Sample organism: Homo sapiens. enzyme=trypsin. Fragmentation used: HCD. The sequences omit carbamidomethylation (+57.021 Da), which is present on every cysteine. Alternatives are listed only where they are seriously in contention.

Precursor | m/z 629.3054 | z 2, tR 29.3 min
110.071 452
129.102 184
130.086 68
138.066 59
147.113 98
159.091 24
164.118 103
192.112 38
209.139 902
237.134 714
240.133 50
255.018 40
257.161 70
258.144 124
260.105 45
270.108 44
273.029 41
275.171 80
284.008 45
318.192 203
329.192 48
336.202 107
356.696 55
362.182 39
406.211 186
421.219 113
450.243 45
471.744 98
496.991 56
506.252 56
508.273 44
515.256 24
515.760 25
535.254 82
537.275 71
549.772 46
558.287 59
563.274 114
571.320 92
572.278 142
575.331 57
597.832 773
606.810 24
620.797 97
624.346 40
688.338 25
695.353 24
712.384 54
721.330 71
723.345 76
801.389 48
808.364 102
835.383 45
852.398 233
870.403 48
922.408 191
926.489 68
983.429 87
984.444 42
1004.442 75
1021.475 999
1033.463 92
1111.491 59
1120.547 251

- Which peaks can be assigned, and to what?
  147.113	y1 +K
275.171	y2 +Q
406.211	y3 +M
535.254	y4 +E
721.330	y5 +W
808.364	y6 +S
922.408	y7 +N
1021.475	y8 +V
1120.547	y9 +V
237.134	b2 +HV
336.202	b3 +V
450.243	b4 +N
537.275	b5 +S
362.182	b6^2+ +W
852.398	b7 +E
983.429	b8 +M
1111.491	b9 +Q
129.102	y1-18
130.086	y1-17
257.161	y2-18
258.144	y2-17
1004.442	y8-17
318.192	b3-18
209.139	a2
620.797	precursor-17^2+
260.105	internal MQ
110.071	imm. H
159.091	imm. W

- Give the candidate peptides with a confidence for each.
  HVVNSWEMQK
Posterior probability: 0.99

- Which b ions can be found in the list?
  b2, b3, b4, b5, b6, b7, b8 and b9.